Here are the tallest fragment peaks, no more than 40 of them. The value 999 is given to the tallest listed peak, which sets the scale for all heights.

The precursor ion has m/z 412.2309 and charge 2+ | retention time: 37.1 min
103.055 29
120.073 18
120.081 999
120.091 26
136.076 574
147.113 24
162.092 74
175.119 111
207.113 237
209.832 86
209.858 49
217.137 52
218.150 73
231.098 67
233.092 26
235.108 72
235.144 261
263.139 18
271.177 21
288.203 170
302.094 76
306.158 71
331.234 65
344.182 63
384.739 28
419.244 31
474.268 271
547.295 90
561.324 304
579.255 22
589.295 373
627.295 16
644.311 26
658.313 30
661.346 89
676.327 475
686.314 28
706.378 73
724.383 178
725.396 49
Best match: VYTELAK
Match probability: 0.98
Modified residues: none | Precursor mass error: -1.8 ppm | Matched intensity: 31% | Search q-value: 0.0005 | Protein match: AAA domain-containing protein (BSQ50_12125, A0A3S6QZI7) | Position in protein: 253-259 | Species: Liquorilactobacillus nagelii | Order not shown by the fragments: T3-E4
Peaks accounted for:
- y1+, 147.11
- y2+, 218.15
- y3+, 331.23
- y5+, 561.32
- y6+, 724.38
- b2+, 263.14
- y6-H2O+, 706.38
- a2+, 235.14
- int(TEL), 344.18
- Y immonium, 136.08

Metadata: Sample details: organism: Liquorilactobacillus hordei; strain: TMW 1.1822; material: whole culture cells; treatment: none (single culture); time: 10 hour; medium: water kefir medium. Cleavage enzyme: trypsin. Acquisition details: instrument Q Exactive HF, fragmentation HCD.